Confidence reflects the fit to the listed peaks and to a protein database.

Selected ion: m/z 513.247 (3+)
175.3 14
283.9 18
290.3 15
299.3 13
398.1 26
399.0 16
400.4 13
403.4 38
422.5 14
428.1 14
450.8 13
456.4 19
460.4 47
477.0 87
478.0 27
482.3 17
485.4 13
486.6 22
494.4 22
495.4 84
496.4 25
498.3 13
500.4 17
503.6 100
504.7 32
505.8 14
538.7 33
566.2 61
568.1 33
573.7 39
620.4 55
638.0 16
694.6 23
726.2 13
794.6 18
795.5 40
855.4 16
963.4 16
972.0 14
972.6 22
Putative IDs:
#1 ANIPDFDAGAYIDR	90%
Modifications: none
Molecular formula: C68H100N18O23
Calculated monoisotopic mass: 1536.7209 Da
Backbone bonds with an ion: 6 of 13
Assigned peaks:
175.3	y1
283.9	y4²⁺
290.3	y2
299.3	b3
403.4	y3
494.4	b5-NH3
566.2	y4
568.1	b11²⁺
620.4	y11²⁺
694.6	y6
972.6	b10

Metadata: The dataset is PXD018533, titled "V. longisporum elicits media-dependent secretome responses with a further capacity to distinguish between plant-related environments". The sample was taken from Verticillium longisporum. Sample details: strain: Vl43; material: culture supernatant (exoproteome); medium: simulated xylem medium; time: 4 days in test medium after 4 days pre-culture. The proteins had been digested by trypsin. The fragmentation method was CID, and the measurements were made on LTQ Orbitrap Velos. Fragment tolerance: 0.5 m/z.